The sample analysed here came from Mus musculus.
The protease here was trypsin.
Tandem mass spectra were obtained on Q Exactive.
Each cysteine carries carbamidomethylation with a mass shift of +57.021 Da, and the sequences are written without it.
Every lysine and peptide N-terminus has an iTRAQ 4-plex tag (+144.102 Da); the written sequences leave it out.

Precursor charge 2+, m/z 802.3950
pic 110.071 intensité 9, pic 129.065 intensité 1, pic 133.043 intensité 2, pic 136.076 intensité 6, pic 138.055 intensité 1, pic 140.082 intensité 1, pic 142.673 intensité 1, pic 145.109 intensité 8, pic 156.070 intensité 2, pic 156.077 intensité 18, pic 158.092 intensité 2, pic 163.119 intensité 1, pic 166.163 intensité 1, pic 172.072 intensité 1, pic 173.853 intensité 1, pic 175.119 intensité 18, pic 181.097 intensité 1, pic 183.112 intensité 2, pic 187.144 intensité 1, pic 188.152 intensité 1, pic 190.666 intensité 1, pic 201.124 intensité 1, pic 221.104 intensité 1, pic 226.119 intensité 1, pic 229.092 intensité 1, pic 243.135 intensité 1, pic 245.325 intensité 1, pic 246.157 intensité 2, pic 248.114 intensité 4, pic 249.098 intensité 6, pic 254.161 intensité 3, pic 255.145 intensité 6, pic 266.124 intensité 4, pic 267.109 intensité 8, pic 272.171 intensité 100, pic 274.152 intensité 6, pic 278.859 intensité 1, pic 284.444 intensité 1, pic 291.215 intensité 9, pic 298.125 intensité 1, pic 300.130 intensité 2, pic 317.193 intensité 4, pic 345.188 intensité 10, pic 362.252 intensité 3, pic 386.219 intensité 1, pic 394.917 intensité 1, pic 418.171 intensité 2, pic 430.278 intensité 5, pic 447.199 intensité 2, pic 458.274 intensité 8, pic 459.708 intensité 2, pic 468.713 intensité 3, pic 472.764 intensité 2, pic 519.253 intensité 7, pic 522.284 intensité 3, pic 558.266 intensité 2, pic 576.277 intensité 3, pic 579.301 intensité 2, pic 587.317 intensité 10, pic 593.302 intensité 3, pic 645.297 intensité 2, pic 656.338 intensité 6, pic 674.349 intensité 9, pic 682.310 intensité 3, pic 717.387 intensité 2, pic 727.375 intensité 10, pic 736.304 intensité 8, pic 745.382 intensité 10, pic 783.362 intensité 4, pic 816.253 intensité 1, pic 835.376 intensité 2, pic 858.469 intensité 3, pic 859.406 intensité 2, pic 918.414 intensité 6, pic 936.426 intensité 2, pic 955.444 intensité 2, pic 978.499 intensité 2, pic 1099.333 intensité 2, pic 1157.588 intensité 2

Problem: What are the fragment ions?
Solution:
156.077,y1+ +H
447.199,y3+ +YQ
859.406,y8+
274.152,b1+ +E
345.188,b2+ +A
458.274,b3+ +I
587.317,b4+ +E
674.349,b5+ +S
745.382,b6+ +A
858.469,b7+ +I
1157.588,b11+
266.124,y2-H2O+
267.109,y2-NH3+
656.338,b5-H2O+
727.375,b6-H2O+
246.157,a1+
317.193,a2+
430.278,a3+
717.387,a6+
229.092,int. GGN
300.130,int. GGNA
110.071,H immonium
136.076,Y immonium
145.109,tag ion

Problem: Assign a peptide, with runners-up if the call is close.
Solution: EAIESAIGGNAYQH (firm)

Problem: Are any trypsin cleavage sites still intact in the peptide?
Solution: Missed sites: 0.

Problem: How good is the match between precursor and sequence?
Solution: The mass error is -0.3 ppm, as the calculated m/z is 802.3953.

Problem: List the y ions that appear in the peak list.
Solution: y1, y3 and y8.

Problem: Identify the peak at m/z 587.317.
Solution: The peak at m/z 587.317 belongs to b4+, i.e. the first 4 residues (EAIE), charge 1+.